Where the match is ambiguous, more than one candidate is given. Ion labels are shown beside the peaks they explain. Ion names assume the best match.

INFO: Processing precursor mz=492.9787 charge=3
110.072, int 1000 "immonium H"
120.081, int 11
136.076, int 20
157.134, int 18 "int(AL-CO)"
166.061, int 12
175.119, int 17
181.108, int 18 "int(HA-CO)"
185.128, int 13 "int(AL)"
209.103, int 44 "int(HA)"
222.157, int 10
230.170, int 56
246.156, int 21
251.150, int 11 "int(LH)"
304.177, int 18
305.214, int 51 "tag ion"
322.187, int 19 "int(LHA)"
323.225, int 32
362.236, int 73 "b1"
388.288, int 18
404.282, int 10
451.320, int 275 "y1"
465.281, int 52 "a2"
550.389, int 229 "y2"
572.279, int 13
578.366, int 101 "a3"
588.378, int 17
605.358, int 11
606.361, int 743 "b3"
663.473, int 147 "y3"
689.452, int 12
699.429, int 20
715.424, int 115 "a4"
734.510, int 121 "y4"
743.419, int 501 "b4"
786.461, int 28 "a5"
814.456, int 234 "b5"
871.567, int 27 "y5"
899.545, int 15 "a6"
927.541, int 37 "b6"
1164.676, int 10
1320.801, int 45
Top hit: [+304.2071]-GMLHALVK[+304.2071]
Certainty: 99%
Elemental formula: C55[13C]14H119N13[15N]4O15S
Calculated monoisotopic mass: 1475.9143 Da
Error: -0.0 ppm
Cleavages seen: 6 of 7
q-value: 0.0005
Organism: Python bivittatus
Precursor neutral mass: 1475.914 Da

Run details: organism=Python bivittatus. Sample details: material: heart ventricle tissue; mixed: pooled feeding timepoints (TMT multiplex). Digestion enzyme: trypsin. Run on Q Exactive HF-X. Charge deconvolution was applied to those fragments whose charge was readable.